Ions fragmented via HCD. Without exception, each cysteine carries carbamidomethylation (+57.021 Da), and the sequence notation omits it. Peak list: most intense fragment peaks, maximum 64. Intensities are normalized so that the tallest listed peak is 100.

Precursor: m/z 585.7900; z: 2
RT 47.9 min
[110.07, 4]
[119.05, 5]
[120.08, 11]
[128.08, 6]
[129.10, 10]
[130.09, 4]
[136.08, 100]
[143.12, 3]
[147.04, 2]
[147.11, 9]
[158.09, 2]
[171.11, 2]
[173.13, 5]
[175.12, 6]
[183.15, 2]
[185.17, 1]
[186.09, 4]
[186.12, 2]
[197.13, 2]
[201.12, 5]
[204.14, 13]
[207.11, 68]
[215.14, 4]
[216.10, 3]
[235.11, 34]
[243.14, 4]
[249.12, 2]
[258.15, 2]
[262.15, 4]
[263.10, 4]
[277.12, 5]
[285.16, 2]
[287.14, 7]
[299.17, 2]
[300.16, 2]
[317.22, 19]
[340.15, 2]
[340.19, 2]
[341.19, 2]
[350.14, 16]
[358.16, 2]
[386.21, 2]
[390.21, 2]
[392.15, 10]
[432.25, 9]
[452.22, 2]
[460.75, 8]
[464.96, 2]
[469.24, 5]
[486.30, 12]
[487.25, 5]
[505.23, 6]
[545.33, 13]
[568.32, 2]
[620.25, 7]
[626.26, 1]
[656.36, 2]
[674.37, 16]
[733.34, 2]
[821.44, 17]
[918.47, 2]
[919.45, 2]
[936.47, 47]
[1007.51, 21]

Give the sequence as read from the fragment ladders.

The precursor at m/z 585.7900, charge 2+, has a neutral mass of 1169.565 Da.

y-ion ladder, read starting at the C-terminus, from H2O plus a proton (19.018):
y1 147.11: +128.09 = K
y2 204.14: +57.03 = G
y3 317.22: +113.08 = L/I
y4 432.25: +115.03 = D
y5 545.33: +113.08 = L/I
y6 674.37: +129.04 = E
y7 821.44: +147.07 = F
y8 936.47: +115.03 = maybe D
y9 1007.51: +71.04 = A
MH+ exceeds the last y ion by 163.06, corresponding to Y

The b-ion series, read from the N-terminus, with a start of 1.007 (one proton):
b2 235.11: +234.10 = perhaps A + Y, or F + S, or H + P (order unknown)
b3 350.14: +115.03 = maybe D

Together the steps give YA<gap 115.03>FELDLGK, with each open stretch written as its mass. Each L may be isoleucine.

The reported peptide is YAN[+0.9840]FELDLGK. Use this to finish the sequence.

115.03 = N[+0.9840] (calculated 115.027)
Calculated mass 1169.560 Da; observed 1169.565 Da.

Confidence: 99%
Assignments: 147.11 [y1+] | 204.14 [y2+] | 317.22 [y3+] | 432.25 [y4+] | 545.33 [y5+] | 674.37 [y6+] | 821.44 [y7+] | 936.47 [y8+] | 1007.51 [y9+] | 235.11 [b2+] | 350.14 [b3+] | 129.10 [y1-H2O+] | 130.09 [y1-NH3+] | 186.12 [y2-H2O+] | 656.36 [y6-H2O+] | 918.47 [y8-H2O+] | 919.45 [y8-NH3+] | 207.11 [a2+] | 143.12 [int LG-CO] | 171.11 [int LG] | 215.14 [int EL-CO] | 243.14 [int EL] | 249.12 [int FE-CO] | 263.10 [int N[+0.9840]F] | 277.12 [int FE] | 340.15 [int ELD-H2O] | 358.16 [int ELD] | 390.21 [int FEL] | 392.15 [int N[+0.9840]FE] | 505.23 [int N[+0.9840]FEL] | 120.08 [Imm-F] | 136.08 [Imm-Y]